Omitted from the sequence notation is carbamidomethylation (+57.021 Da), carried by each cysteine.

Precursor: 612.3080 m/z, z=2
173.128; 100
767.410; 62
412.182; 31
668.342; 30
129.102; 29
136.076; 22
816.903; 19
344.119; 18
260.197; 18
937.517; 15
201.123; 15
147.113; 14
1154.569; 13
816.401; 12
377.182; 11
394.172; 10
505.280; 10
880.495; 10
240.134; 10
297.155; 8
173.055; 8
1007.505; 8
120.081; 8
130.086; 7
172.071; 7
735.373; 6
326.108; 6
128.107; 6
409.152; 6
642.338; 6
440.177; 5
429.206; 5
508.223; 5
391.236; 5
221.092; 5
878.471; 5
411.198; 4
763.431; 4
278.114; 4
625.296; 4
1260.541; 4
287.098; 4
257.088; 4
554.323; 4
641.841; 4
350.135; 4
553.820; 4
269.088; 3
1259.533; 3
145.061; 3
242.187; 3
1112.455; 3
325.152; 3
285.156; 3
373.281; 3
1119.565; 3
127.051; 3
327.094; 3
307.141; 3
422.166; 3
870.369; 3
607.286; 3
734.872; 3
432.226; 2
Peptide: DGNGIVYNMLK
Probability: 0.99
Elemental formula: C53H86N14O17S | Calculated monoisotopic mass: 1222.6016 Da | Error: -0.1 ppm | Backbone bonds with an ion: 9 of 10 | Protein: Alpha-N-acetylgalactosaminide alpha-2,6-sialyltransferase 3 (ST6GALNAC3, Q8NDV1) | Measured neutral mass: 1222.601 Da
Assignments:
173.128; 100 = none
767.410; 62 = y6
412.182; 31 = none
668.342; 30 = y5
129.102; 29 = y1-H2O
136.076; 22 = Imm-Y
816.903; 19 = none
344.119; 18 = b4
260.197; 18 = y2
937.517; 15 = y8
201.123; 15 = none
147.113; 14 = y1
1154.569; 13 = none
816.401; 12 = none
377.182; 11 = internal VYN
394.172; 10 = none
505.280; 10 = y4
880.495; 10 = y7
240.134; 10 = none
297.155; 8 = none
173.055; 8 = b2
1007.505; 8 = none
120.081; 8 = none
130.086; 7 = y1-NH3
172.071; 7 = none
735.373; 6 = none
326.108; 6 = b4-H2O
128.107; 6 = none
409.152; 6 = internal YNM
642.338; 6 = none
440.177; 5 = b5-NH3
429.206; 5 = none
508.223; 5 = internal VYNM
391.236; 5 = y3
221.092; 5 = none
878.471; 5 = none
411.198; 4 = none
763.431; 4 = none
278.114; 4 = none
625.296; 4 = none
1260.541; 4 = none
287.098; 4 = b3
257.088; 4 = none
554.323; 4 = none
641.841; 4 = none
350.135; 4 = none
553.820; 4 = none
269.088; 3 = b3-H2O
1259.533; 3 = none
145.061; 3 = a2
242.187; 3 = y2-H2O
1112.455; 3 = none
325.152; 3 = none
285.156; 3 = internal NGI
373.281; 3 = none
1119.565; 3 = none
127.051; 3 = none
327.094; 3 = b4-NH3
307.141; 3 = none
422.166; 3 = none
870.369; 3 = none
607.286; 3 = none
734.872; 3 = none
432.226; 2 = none

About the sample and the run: Species of origin: Homo sapiens. Peptides were produced with trypsin as the protease. Peptides were fragmented with HCD.